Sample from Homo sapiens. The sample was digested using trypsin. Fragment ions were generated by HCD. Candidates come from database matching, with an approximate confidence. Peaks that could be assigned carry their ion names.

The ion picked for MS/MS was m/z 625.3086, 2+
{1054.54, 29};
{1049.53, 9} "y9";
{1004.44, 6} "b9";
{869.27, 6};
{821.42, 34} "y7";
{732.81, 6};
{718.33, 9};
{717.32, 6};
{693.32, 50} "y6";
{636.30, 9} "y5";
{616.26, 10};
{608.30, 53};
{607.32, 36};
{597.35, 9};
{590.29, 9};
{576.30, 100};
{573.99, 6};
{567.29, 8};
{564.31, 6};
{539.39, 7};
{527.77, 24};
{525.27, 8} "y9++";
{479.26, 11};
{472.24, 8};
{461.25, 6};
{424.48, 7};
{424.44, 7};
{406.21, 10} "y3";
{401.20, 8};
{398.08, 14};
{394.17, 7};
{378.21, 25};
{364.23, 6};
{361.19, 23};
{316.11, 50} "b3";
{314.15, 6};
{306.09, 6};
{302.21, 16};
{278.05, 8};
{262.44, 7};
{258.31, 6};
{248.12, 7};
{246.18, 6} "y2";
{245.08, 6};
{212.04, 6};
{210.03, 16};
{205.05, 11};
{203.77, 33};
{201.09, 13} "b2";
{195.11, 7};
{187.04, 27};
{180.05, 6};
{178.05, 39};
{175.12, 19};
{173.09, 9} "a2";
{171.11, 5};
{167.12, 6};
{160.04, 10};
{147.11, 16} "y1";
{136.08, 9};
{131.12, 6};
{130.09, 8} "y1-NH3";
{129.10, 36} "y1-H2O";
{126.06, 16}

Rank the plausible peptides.
#1 AEDIKGTEC(+57.02)VK (prob. 99%)

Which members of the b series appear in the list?
b2, b3 and b9.

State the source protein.
Zinc finger RNA-binding protein (ZFR, Q96KR1), residues 517 to 527.

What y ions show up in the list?
y1, y2, y3, y5, y6, y7 and y9.

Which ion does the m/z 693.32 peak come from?
The ion y6 accounts for m/z 693.32: the last 6 residues (GTECVK), charge 1+.